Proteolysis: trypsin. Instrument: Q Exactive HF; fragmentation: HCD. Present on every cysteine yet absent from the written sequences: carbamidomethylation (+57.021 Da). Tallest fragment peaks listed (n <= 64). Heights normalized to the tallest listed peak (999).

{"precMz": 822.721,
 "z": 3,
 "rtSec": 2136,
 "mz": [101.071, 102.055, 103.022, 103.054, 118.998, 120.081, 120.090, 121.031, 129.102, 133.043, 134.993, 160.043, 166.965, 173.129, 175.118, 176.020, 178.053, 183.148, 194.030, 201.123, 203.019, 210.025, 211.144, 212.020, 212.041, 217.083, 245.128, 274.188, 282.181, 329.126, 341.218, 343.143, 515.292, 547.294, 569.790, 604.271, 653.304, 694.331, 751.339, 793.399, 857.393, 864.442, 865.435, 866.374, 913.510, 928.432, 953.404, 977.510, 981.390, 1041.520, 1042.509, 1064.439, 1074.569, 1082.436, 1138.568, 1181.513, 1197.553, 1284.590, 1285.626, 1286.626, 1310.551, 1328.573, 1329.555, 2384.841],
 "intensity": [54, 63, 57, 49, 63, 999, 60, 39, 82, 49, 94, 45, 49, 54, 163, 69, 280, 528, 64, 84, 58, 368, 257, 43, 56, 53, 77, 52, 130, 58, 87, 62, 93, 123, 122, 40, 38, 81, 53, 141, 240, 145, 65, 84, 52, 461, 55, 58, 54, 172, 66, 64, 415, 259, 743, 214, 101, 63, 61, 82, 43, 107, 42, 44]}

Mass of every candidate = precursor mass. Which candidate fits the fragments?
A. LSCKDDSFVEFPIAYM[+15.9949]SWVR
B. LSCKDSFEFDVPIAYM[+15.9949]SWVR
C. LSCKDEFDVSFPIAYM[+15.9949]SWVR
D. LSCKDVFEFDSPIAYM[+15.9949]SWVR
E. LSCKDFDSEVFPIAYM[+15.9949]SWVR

The answer is LSCKDFDSEVFPIAYM[+15.9949]SWVR, option E. Matches among the b and y ions: 16 for A, 13 for B, 15 for C, 13 for D and 19 for E.

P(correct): 99%
Interpreted peaks:
| m/z | ion |
|---|---|
| 175.12 | y1 |
| 274.19 | y2 |
| 547.29 | y4 |
| 694.33 | y5 |
| 857.39 | y6 |
| 928.43 | y7 |
| 1041.52 | y8 |
| 1138.57 | y9 |
| 569.79 | y9++ |
| 1285.63 | y10 |
| 201.12 | b2 |
| 245.13 | b4++ |
| 604.27 | b5 |
| 751.34 | b6 |
| 866.37 | b7 |
| 953.40 | b8 |
| 1082.44 | b9 |
| 1181.51 | b10 |
| 1328.57 | b11 |
| 793.40 | y6-CH4SO |
| 1074.57 | y9-CH4SO |
| 343.14 | b3-H2O |
| 1064.44 | b9-H2O |
| 1310.55 | b11-H2O |
| 173.13 | a2 |
| 183.15 | int(PI-CO) |
| 211.14 | int(PI) |
| 217.08 | int(SE) |
| 282.18 | int(PIA) |
| 102.06 | E immonium |
| 120.08 | F immonium |
| 133.04 | C(cam) immonium |
| 1286.63 | y10 iso1 |